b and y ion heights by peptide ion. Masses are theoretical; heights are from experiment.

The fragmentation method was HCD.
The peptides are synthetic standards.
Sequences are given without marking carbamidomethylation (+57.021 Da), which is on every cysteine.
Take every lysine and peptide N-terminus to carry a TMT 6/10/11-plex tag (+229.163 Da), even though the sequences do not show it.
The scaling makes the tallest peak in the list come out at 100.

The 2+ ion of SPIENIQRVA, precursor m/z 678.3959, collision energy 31
189.123	6	y2
317.202	69	b1
345.224	4	y3
473.283	7	y4
520.298	8	y9++
527.339	13	b3
584.338	50	b8++
586.367	6	y5
633.872	23	b9++
656.382	35	b4
700.410	27	y6
770.425	37	b5
829.453	14	y7
883.509	27	b6
942.537	5	y8
1011.567	11	b7
1039.589	100	y9

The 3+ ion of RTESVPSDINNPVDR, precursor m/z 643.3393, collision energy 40
175.119	78	y1
193.639	3	b1++
243.637	5	y4++
244.163	3	b2++
290.146	8	y2
308.684	32	b3++
352.200	42	b4++
386.271	5	b1
389.214	7	y3
401.735	14	b5++
450.261	10	b6++
486.267	47	y4
493.777	7	b7++
551.291	100	b8++
563.778	2	y10++
600.310	20	y5
607.833	7	b9++
616.362	11	b3
664.854	18	b10++
703.394	25	b4
714.353	35	y6
721.875	7	b11++
802.462	19	b5
827.437	28	y7
877.450	2	b14++
942.464	13	y8
986.547	2	b7
1029.496	23	y9
1101.574	25	b8
1126.549	24	y10
1225.617	1	y11
1312.649	1	y12
1328.701	2	b10
1442.744	1	b11

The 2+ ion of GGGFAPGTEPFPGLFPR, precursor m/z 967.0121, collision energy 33
175.119	6	y1
272.172	17	y2
287.192	10	b1
344.213	8	b2
401.235	15	b3
419.240	8	y3
532.324	2	y4
548.303	60	b4
589.346	2	y5
619.340	100	b5
657.846	3	y12++
686.398	19	y6
693.364	1	y13++
716.393	2	b6
773.414	5	b7
833.467	2	y7
874.462	9	b8
930.520	56	y8
1003.505	34	b9
1059.562	5	y9
1100.557	1	b10
1160.610	2	y10
1217.631	5	y11
1247.626	11	b11
1314.684	47	y12
1385.721	10	y13
1401.700	1	b13
1514.784	3	b14
1532.790	3	y14
1589.811	2	y15
1646.833	3	y16
1661.853	3	b15
1758.905	1	b16

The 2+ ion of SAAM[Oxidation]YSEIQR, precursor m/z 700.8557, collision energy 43
175.119	100	y1
303.178	13	y2
317.202	51	b1
388.239	47	b2
416.262	41	y3
459.276	59	b3
545.304	11	y4
606.312	11	b4
632.336	9	y5
769.375	3	b5
795.400	13	y6
856.407	2	b6
985.450	4	b7

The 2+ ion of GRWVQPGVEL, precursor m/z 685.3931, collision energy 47
132.102	46	y1
261.145	5	y2
287.192	19	b1
428.753	100	b5++
443.293	77	b2
477.280	51	b6++
505.790	88	b7++
514.287	14	y5
555.325	9	b8++
629.372	26	b3
728.440	53	b4
856.499	39	b5
953.552	7	b6
1010.573	23	b7

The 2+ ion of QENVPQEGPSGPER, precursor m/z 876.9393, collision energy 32
175.119	23	y1
358.229	30	b1
401.214	4	y3
458.236	7	y4
487.271	30	b2
527.252	2	y10++
545.268	1	y5
601.314	51	b3
642.321	7	y6
699.342	62	y7
700.383	100	b4
797.435	2	b5
828.385	7	y8
925.494	9	b6
956.443	3	y9
1053.496	89	y10
1054.537	53	b7
1111.558	9	b8
1152.564	10	y11
1266.607	17	y12
1295.643	5	b10
1352.664	4	b11
1395.650	16	y13
1578.760	8	b13

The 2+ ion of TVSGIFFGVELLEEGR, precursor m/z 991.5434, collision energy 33
175.119	13	y1
232.140	58	y2
331.218	100	b1
361.183	54	y3
430.286	57	b2
517.318	43	b3
574.340	62	b4
603.310	9	y5
687.424	65	b5
716.394	42	y6
834.492	56	b6
981.561	36	b7
1001.526	48	y9
1038.582	41	b8
1137.651	27	b9
1148.595	41	y10
1295.663	67	y11
1379.777	9	b11
1465.769	30	y13
1552.801	62	y14
1651.869	31	y15

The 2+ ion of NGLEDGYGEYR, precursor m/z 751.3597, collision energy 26
175.119	16	y1
338.182	58	y2
344.213	12	b1
401.235	6	b2
514.319	9	b3
524.246	2	y4
643.361	12	b4
687.310	2	y5
744.331	100	y6
758.388	91	b5
815.410	8	b6
859.358	12	y7
978.473	10	b7
988.401	7	y8
1035.495	6	b8
1101.485	3	y9
1158.506	15	y10
1164.537	53	b9
1327.600	10	b10

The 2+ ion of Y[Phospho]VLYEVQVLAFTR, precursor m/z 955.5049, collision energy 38
175.119	90	y1
423.235	22	y3
473.200	100	b1
494.272	29	y4
572.268	40	b2
607.356	37	y5
685.352	74	b3
706.425	27	y6
834.483	28	y7
848.416	44	b4
933.552	24	y8
977.458	100	b5
1062.594	44	y9
1076.527	60	b6
1204.585	20	b7
1225.658	56	y10
1338.742	49	y11
1437.810	25	y12

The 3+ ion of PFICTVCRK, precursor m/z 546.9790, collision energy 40
266.692	3	y2++
376.276	100	y1
396.242	4	y4++
446.765	5	y5++
474.291	47	b2
526.781	5	y6++
583.323	9	y7++
587.375	26	b3
656.857	8	y8++
692.407	4	y3
747.406	18	b4
848.454	14	b5
892.524	8	y5
947.522	5	b6
1052.554	20	y6
1165.638	10	y7
1312.707	11	y8

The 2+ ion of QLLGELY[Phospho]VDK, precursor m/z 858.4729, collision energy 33
358.229	44	b1
376.276	100	y1
471.313	40	b2
491.303	14	y2
584.397	41	b3
590.371	10	y3
641.418	12	b4
679.862	1	y9++
770.461	19	b5
833.401	10	y4
883.545	11	b6
946.485	12	y5
1075.527	2	y6
1126.575	6	b7
1132.549	30	y7
1225.643	4	b8
1245.633	12	y8
1340.670	21	b9
1358.717	13	y9

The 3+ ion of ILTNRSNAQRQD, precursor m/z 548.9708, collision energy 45
134.045	19	y1
262.103	6	y2
343.254	100	b1
414.269	8	b5++
418.204	16	y3
456.338	77	b2
514.806	42	b7++
546.263	12	y4
550.325	20	b8++
557.386	32	b3
614.354	42	b9++
617.300	31	y5
651.829	10	y11++
671.429	23	b4
731.343	23	y6
818.375	35	y7